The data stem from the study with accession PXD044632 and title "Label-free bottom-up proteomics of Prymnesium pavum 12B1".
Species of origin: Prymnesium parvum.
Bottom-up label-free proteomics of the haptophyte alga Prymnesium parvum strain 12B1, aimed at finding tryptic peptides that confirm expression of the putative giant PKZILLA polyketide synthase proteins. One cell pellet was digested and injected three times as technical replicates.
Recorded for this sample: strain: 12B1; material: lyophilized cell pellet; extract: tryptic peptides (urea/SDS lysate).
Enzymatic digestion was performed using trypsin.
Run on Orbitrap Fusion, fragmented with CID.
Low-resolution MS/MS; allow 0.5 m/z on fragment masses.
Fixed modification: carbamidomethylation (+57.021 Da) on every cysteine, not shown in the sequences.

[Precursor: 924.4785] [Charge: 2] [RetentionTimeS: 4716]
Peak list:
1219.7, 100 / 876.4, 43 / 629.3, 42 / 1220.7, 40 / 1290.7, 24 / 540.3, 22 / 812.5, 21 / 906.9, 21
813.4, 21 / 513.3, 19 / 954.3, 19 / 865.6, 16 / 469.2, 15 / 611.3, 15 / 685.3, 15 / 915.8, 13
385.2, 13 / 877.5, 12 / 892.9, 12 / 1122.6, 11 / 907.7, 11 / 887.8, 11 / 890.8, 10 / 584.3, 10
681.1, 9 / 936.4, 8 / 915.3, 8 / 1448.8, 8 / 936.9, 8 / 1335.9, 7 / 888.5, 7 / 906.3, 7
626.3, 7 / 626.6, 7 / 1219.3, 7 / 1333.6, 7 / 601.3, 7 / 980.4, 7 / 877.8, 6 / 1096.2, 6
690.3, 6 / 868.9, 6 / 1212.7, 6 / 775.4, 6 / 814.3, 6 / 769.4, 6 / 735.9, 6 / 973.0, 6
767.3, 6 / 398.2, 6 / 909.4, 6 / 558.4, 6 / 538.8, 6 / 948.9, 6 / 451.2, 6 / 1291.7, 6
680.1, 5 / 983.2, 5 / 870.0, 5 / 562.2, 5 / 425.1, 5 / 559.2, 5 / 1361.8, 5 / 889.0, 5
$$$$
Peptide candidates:
1. DAAAASAAPADAPAALGAPLR [confident, 99%]
Molecular formula: C79H130N24O27
Share of listed intensity explained: 47%
Cleavages seen: 9 of 20
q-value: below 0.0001
Protein: EGF-like domain-containing protein (AB1Y20_018781, A0AB34JST6)
Species: Prymnesium parvum
Explained peaks:
385.2 → y3
469.2 → b6-H2O
513.3 → y5
540.3 → b7-H2O
558.4 → b7
601.3 → a8
611.3 → b8-H2O
626.3 → y6
629.3 → b8
769.4 → a10
865.6 → y9
915.3 → parent-H2O++
1122.6 → y12
1219.7 → y13
1220.7 → y13 M+1
1290.7 → y14
1291.7 → y14 M+1
1361.8 → y15
1448.8 → y16